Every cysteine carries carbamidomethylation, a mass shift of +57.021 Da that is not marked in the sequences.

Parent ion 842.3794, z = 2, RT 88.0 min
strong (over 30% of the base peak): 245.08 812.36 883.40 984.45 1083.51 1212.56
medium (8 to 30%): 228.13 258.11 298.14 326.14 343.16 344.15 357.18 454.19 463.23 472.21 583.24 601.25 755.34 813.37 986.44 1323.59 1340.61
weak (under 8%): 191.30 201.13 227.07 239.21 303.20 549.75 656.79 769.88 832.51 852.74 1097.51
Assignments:
mz,ion
303.20,y3
463.23,y4
755.34,y6
812.36,y7
883.40,y8
984.45,y9
1083.51,y10
1212.56,y11
1340.61,y12
245.08,b2
344.15,b3
472.21,b4
601.25,b5
1323.59,y12-NH3
227.07,b2-H2O
326.14,b3-H2O
454.19,b4-H2O
583.24,b5-H2O
201.13,VT internal
228.13,VQ internal
258.11,QE internal
343.16,DVQ internal
357.18,VQE internal
First choice: EDVQEVTAGYECGVK [confident]
PTMs: only the fixed ones; Theoretical neutral mass: 1682.7458 Da; Backbone bonds with an ion: 10 of 14; Source protein: Translation initiation factor IF-2 (infB, O67825); Observed mass: 1682.744 Da; Order taken from the database: E1-D2, Y10-E11, G13-K15

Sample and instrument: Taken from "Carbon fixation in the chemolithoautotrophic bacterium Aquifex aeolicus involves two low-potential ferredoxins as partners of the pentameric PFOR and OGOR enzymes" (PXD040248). The sample comes from Aquifex aeolicus. Peptides were produced with trypsin as the protease. Acquisition: HCD on Q Exactive.